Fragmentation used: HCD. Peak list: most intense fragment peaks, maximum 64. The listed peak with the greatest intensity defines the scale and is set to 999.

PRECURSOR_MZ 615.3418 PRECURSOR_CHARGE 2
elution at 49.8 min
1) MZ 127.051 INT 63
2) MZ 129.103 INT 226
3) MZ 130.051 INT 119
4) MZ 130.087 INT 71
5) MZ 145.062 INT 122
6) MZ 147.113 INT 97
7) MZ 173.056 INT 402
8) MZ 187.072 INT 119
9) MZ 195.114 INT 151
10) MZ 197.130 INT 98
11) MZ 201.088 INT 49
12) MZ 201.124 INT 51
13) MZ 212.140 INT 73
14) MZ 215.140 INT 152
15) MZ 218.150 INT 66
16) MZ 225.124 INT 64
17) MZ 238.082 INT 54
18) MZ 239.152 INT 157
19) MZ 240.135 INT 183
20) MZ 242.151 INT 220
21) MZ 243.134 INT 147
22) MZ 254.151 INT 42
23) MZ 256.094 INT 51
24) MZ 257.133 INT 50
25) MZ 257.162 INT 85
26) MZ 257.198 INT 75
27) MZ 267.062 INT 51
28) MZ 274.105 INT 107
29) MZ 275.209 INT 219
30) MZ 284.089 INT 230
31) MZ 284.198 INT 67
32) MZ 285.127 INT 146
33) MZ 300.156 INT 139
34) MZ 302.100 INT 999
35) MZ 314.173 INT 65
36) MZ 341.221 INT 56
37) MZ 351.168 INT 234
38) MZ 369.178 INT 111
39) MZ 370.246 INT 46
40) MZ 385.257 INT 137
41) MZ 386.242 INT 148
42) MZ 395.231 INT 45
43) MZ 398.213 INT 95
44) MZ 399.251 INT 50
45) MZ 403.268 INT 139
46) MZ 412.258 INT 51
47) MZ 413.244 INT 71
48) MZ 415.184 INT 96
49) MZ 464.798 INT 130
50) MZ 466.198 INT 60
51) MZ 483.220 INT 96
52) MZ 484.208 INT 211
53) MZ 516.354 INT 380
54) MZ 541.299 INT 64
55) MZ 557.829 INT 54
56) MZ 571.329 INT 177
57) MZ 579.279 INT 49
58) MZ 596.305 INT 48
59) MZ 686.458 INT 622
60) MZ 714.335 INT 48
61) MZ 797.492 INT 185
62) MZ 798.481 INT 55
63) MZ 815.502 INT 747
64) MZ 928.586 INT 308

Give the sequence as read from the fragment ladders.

The precursor at m/z 615.3418, charge 2+, has a neutral mass of 1228.669 Da.

y series, read from the C-terminus, starting from water plus a proton (19.018):
y1 147.113: +128.095 = K
y2 275.209: +128.096 = K
y3 403.268: +128.059 = Q
y4 516.354: +113.086 = L/I
y6 686.458: +170.104 = possibly A + V, or G + L/I (order not shown)
y7 815.502: +129.044 = E
y8 928.586: +113.084 = L/I
From the last y ion to the whole peptide (MH+): 301.09 = possibly D + W (order not shown)

Reading from the N-terminal end, the b series starts at a proton (1.007):
b2 173.056: +172.049 = possibly D + G (order not shown)
b3 302.100: +129.044 = E
b4 415.184: +113.084 = L/I
b ion 714.335: +299.151 = possibly L/I + W (order not shown)

That gives [172.049]ELE[170.104]LQKK; these steps do not settle the rest. Read L as L or I.

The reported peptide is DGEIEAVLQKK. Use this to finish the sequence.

Gap 172.049 -> DG (172.048)
Gap 170.104 -> AV (170.106)
Its calculated mass is 1228.666 Da, and the precursor gives 1228.669.

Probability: 99%
Fragment annotation: [(147.113, "y1+"), (275.209, "y2+"), (403.268, "y3+"), (516.354, "y4+"), (686.458, "y6+"), (815.502, "y7+"), (928.586, "y8+"), (464.798, "y8++"), (557.829, "y10++"), (173.056, "b2+"), (302.100, "b3+"), (415.184, "b4+"), (714.335, "b7+"), (129.103, "y1-H2O+"), (130.087, "y1-NH3+"), (257.198, "y2-H2O+"), (385.257, "y3-H2O+"), (386.242, "y3-NH3+"), (797.492, "y7-H2O+"), (798.481, "y7-NH3+"), (399.251, "y7-H2O++"), (284.089, "b3-H2O+"), (145.062, "a2+"), (274.105, "a3+"), (187.072, "internal GE"), (201.088, "internal EA"), (215.140, "internal EI-CO"), (225.124, "internal EI-H2O"), (242.151, "internal LQ"), (243.134, "internal EI"), (257.162, "internal QK"), (284.198, "internal AVL"), (300.156, "internal GEI"), (314.173, "internal IEA"), (341.221, "internal VLQ"), (370.246, "internal LQK"), (412.258, "internal AVLQ"), (413.244, "internal IEAV")]